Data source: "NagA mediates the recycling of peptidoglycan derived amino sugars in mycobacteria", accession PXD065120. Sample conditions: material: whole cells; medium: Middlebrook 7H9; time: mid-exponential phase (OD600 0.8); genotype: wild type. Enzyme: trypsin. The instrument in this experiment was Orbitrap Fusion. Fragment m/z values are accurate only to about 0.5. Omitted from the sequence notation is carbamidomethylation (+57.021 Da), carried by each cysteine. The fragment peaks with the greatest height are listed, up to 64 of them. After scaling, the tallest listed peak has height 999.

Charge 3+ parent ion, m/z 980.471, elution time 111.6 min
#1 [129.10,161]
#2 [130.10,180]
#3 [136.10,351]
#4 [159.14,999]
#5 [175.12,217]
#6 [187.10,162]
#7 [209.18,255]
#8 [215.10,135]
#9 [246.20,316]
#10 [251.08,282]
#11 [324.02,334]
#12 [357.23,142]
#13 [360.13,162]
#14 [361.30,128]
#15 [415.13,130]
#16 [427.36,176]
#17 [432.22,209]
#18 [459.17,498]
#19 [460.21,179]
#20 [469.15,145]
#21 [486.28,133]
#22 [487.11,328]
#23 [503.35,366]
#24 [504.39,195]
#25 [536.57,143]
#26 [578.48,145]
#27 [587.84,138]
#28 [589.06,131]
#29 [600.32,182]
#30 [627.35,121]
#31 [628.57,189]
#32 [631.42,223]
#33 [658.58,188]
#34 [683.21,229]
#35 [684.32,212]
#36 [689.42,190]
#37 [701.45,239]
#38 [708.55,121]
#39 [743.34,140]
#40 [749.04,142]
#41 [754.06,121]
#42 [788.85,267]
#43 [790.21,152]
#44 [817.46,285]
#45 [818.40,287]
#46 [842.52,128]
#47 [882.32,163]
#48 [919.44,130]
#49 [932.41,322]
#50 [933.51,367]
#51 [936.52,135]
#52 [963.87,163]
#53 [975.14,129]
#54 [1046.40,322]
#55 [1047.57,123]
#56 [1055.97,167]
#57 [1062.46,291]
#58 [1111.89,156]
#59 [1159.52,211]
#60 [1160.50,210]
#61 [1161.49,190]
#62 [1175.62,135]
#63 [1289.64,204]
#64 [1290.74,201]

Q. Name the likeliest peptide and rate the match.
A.
  QPDYLTAFAGLWASEDLEDWKAWAR | 99%

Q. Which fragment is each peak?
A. 136.10 -> immonium Y; 159.14 -> immonium W; 175.12 -> y1; 246.20 -> y2; 432.22 -> y3; 486.28 -> y4-NH3 or b4-H2O; 487.11 -> b4-NH3; 503.35 -> y4; 587.84 -> y9++; 600.32 -> b5-NH3; 631.42 -> y5; 788.85 -> y13++; 817.46 -> y6; 919.44 -> b8-NH3; 932.41 -> y7; 936.52 -> b8; 1062.46 -> b19++; 1111.89 -> y19++; 1159.52 -> b11-H2O; 1289.64 -> y10; 1290.74 -> y10 iso1

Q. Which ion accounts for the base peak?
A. The peak at m/z 159.14 belongs to immonium W, i.e. the immonium ion of tryptophan.